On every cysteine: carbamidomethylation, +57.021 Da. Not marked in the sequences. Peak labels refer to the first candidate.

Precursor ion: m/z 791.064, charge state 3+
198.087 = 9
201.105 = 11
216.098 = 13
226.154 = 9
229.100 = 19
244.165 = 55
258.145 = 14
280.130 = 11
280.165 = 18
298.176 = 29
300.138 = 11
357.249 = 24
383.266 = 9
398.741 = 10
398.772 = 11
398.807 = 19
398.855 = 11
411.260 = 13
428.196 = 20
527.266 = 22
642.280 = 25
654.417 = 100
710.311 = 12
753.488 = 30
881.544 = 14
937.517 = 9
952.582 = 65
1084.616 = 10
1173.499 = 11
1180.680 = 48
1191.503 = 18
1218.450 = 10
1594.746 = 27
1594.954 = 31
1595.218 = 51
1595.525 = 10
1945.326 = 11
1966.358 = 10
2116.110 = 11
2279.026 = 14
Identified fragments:
  244.165 y2 +PK
  357.249 y3 +L
  654.417 y6 +PTV
  753.488 y7 +V
  881.544 y8 +Q
  952.582 y9 +A
  1180.680 y11 +PM
  216.098 b2 +QS
  1191.503 b11
  226.154 y2-H2O
  198.087 b2-H2O
  1173.499 b11-H2O
  201.105 internal-PM-CO
  229.100 internal-PM
  280.165 internal-VPT-H2O
  298.176 internal-VPT
  300.138 internal-PMA
  411.260 internal-PTVL
  428.196 internal-PMAQ
  527.266 internal-PMAQV
Candidate: QSVENTSTQTDPMAQVPTVLPK
Confidence in the match: probable, 90%
Formula: C100H167N27O37S
Stretches of unproven order: Q1-S2, V3-D11, P12-M13, P17-V19, P21-K22

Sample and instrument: Organism of origin: Schistosoma mansoni. Proteins were subjected to digestion with trypsin. Instrument used: Q Exactive HF.